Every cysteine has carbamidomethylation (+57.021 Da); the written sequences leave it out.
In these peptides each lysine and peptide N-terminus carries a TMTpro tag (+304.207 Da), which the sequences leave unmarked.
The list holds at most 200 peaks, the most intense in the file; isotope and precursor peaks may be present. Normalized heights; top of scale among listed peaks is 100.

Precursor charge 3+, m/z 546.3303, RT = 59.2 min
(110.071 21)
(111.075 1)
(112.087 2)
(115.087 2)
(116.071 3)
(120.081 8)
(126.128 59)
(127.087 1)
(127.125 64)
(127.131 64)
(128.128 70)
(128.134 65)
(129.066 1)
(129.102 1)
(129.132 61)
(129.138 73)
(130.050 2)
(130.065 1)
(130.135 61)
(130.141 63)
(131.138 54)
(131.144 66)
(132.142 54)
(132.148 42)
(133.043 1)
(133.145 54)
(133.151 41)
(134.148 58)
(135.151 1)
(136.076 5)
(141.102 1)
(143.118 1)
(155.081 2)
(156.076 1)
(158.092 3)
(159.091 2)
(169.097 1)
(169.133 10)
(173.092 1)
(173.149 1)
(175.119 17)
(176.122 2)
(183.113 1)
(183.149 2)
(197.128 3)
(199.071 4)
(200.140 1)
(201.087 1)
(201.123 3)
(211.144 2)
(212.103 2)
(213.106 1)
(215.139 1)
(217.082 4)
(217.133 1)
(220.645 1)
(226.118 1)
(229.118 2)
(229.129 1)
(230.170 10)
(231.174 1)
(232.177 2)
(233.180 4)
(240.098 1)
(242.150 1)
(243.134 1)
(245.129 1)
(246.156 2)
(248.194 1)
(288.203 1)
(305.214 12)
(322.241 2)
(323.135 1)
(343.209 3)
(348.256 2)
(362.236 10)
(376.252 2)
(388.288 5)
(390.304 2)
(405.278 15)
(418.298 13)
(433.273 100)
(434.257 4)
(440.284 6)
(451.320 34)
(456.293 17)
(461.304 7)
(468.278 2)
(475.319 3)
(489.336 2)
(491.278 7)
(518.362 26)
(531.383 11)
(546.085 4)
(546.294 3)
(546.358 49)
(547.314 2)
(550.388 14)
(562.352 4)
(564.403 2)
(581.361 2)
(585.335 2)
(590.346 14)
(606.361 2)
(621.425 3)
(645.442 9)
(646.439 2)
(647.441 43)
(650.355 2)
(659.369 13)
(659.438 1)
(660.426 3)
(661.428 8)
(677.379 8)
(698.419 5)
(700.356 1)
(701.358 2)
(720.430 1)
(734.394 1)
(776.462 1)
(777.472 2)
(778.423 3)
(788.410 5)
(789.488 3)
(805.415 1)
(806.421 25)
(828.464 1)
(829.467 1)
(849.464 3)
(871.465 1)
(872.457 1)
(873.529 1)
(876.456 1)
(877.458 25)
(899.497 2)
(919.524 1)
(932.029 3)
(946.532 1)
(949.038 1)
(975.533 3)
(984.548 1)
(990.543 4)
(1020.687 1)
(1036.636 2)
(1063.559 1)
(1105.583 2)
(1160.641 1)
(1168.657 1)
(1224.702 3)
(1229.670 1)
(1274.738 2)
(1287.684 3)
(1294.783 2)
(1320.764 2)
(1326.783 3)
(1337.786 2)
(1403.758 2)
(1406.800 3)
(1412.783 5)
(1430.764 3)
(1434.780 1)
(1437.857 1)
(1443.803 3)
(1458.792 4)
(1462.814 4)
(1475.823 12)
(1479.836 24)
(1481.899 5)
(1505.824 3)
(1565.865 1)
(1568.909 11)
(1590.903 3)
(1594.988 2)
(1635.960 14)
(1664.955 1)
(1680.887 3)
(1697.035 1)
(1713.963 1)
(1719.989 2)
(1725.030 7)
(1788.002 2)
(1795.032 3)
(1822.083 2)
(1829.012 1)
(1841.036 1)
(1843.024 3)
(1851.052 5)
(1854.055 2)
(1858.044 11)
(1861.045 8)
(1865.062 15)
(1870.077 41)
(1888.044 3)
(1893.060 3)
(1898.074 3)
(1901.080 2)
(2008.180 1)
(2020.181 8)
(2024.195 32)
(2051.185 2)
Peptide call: EGVSEALPVK, confident, 99%
Molecular formula: C61[13C]14H127N13[15N]4O22 | Calculated mass: 1635.9693 Da | Explained intensity: 59% | Backbone bonds with an ion: 9 of 9 | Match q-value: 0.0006 | From protein: RCR-type E3 ubiquitin transferase (Mycbp2, A0A8I6A2N3) | Protein positions: 3571-3580 | Stretches of unproven order: none
Ions assigned:
mz,ion
451.320,y1+
550.388,y2+
647.441,y3+
434.257,b1+
491.278,b2+
590.346,b3+
677.379,b4+
806.421,b5+
877.458,b6+
990.543,b7+
659.369,b4-H2O+
788.410,b5-H2O+
1168.657,b9-H2O+
562.352,a3+
778.423,a5+
849.464,a6+
305.214,intact tag
126.128,reporter ion
127.125,reporter ion
127.131,reporter ion
128.128,reporter ion
128.134,reporter ion
129.132,reporter ion
129.138,reporter ion
130.135,reporter ion
130.141,reporter ion
131.138,reporter ion
131.144,reporter ion
132.142,reporter ion
132.148,reporter ion
133.145,reporter ion
133.151,reporter ion
134.148,reporter ion
135.151,reporter ion

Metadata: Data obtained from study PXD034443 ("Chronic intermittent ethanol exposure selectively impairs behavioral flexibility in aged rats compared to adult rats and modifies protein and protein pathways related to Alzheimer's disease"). The biological material was derived from Rattus norvegicus. Sample conditions: material: hippocampus; time: young adult (8 weeks old at start); tmt mix: ethanol gavage and water gavage rats; fraction: 22. Proteolysis was carried out with trypsin. The instrument in this experiment was Q Exactive HF.